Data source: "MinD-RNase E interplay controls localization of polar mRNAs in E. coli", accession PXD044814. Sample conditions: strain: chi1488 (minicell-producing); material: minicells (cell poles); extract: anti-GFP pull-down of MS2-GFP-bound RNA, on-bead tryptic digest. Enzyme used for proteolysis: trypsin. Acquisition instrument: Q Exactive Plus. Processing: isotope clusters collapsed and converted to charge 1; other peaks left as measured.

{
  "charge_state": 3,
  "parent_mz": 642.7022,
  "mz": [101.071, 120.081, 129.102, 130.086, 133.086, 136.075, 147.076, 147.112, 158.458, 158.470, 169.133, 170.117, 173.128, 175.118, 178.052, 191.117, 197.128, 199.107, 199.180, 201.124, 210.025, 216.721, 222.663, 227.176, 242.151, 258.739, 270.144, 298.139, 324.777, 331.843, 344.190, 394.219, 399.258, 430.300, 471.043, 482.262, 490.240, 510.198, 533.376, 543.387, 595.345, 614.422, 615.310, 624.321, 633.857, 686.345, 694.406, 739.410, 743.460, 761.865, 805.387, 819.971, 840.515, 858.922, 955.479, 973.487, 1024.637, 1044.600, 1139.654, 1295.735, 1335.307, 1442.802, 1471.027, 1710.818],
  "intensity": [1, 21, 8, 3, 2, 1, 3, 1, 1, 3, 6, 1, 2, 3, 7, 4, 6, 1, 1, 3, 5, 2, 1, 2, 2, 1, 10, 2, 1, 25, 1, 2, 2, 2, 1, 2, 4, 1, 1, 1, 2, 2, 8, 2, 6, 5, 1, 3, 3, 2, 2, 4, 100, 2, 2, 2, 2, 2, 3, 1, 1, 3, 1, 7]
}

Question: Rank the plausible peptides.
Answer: SSIPVFGVDALPEALALVK 99%

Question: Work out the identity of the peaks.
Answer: immonium F = 120.081, y1-H2O = 129.102, y1-NH3 = 130.086, a2 = 147.076, y1 = 147.112, PV-CO internal = 169.133, SI-CO internal = 173.128, PV internal = 197.128, SI internal = 201.124, b3-H2O = 270.144, PEA internal = 298.139, y4 = 430.300, y5 = 543.387, PEALAL internal = 595.345, y6 = 614.422, PVFGVD internal = 615.310, y7 = 743.460, y16(2+) = 819.971, y8 = 840.515, b10-H2O = 955.479, b10 = 973.487, y10 = 1024.637, y11 = 1139.654, y13 = 1295.735, y14 = 1442.802

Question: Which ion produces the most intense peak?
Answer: For m/z 840.515, the assignment is y8: the last 8 residues (PEALALVK), charge 1+.

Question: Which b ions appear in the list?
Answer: b10.